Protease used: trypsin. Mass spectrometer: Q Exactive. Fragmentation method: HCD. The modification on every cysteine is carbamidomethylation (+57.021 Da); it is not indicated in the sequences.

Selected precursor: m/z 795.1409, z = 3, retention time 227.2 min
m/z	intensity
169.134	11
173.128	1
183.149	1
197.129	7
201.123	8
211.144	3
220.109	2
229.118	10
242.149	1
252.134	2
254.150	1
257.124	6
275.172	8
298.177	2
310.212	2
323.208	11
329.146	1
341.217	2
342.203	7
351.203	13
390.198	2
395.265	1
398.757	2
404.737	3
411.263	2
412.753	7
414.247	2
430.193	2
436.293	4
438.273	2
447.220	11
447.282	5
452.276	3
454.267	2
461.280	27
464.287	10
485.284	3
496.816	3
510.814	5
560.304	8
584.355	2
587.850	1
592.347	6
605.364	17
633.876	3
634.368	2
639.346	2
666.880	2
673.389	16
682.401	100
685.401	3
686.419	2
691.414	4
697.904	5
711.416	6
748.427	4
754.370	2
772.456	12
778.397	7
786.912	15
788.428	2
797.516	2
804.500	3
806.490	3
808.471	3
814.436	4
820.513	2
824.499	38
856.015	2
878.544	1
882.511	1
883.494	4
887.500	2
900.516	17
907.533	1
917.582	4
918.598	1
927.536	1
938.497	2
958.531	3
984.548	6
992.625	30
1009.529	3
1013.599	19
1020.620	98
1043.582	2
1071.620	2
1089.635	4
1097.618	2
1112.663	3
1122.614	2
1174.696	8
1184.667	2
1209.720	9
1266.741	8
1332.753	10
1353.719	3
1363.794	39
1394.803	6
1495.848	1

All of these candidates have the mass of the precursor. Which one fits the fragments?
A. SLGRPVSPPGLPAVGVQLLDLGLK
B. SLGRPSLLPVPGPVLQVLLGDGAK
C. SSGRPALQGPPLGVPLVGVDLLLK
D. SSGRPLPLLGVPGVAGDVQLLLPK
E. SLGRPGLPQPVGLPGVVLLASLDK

The answer is B, SLGRPSLLPVPGPVLQVLLGDGAK.

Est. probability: 0.99
Ions assigned:
| m/z | ion |
|---|---|
| 275.172 | y(3) |
| 390.198 | y(4) |
| 447.220 | y(5) |
| 560.304 | y(6) |
| 673.389 | y(7) |
| 772.456 | y(8) |
| 900.516 | y(9) |
| 1013.599 | y(10) |
| 1112.663 | y(11) |
| 1209.720 | y(12) |
| 605.364 | y(12) 2+ |
| 1266.741 | y(13) |
| 633.876 | y(13) 2+ |
| 1363.794 | y(14) |
| 682.401 | y(14) 2+ |
| 201.123 | b(2) |
| 414.247 | b(4) |
| 711.416 | b(7) |
| 824.499 | b(8) |
| 412.753 | b(8) 2+ |
| 461.280 | b(9) 2+ |
| 1020.620 | b(10) |
| 510.814 | b(10) 2+ |
| 1174.696 | b(12) |
| 587.850 | b(12) 2+ |
| 806.490 | b(16) 2+ |
| 856.015 | b(17) 2+ |
| 430.193 | y(5)-NH3 |
| 882.511 | y(9)-H2O |
| 883.494 | y(9)-NH3 |
| 452.276 | b(9)-H2O 2+ |
| 173.128 | a(2) |
| 992.625 | a(10) |
| 169.134 | int(PV-CO) |
| 183.149 | int(LP-CO) |
| 197.129 | int(PV) |
| 211.144 | int(LP) |
| 242.149 | int(LQ) |
| 252.134 | int(PGP) |
| 254.150 | int(VPG) |
| 298.177 | int(PSL) |
| 310.212 | int(LPV) |
| 341.217 | int(VLQ) |
| 351.203 | int(PVPG) |
| 411.263 | int(PSLL) |
| 438.273 | int(PVLQ) |
| 464.287 | int(PGPVL) |
| 592.347 | int(PGPVLQ) |